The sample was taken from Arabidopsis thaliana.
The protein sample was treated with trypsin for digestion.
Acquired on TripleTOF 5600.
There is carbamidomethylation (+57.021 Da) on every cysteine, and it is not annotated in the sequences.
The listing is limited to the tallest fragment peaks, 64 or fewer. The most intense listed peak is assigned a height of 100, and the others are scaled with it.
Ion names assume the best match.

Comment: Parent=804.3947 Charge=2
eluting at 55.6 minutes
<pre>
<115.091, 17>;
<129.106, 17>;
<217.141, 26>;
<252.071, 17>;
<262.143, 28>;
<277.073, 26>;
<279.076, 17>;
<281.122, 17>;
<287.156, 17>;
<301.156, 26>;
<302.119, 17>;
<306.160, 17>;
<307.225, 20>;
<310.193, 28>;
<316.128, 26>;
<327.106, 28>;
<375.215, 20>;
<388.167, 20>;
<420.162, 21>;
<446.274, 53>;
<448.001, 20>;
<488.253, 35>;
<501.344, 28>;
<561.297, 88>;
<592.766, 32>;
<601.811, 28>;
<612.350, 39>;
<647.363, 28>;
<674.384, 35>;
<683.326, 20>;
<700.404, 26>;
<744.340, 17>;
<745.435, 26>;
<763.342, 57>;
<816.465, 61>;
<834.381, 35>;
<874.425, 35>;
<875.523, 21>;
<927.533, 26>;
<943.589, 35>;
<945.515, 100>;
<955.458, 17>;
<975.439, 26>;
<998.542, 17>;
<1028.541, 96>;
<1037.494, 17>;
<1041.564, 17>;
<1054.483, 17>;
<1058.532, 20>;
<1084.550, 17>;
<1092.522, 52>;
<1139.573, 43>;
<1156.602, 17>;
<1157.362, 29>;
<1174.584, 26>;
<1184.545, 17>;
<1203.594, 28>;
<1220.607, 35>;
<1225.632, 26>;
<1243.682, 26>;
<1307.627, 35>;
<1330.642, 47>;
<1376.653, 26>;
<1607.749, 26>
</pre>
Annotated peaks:
y(4) 446.274
y(5) +D 561.297
y(6) +I 674.384
y(7) +A 745.435
y(8) +A 816.465
y(9) +E 945.515
y(10) +M[Oxidation] 1092.522
y(11) +Q 1220.607
y(12) +S 1307.627
b(4) 301.156
y(10)-CH4SO 1028.541
y(11)-CH4SO 1156.602
y(11)-NH3 1203.594
y(11)-H2O^2 601.811
y(13)-H2O 1376.653
Suggested sequence: AAASSQM[Oxidation]EAAIDALSR
Confidence: secure, 99%
PTMs: oxidation on M7
Molecular formula: C64H110N20O26S
Error: +7.9 ppm
Share of listed intensity explained: 37%
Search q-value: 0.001
Neutral mass: 1606.775 Da
Residues the ladder does not order: A1-S4, A13-R16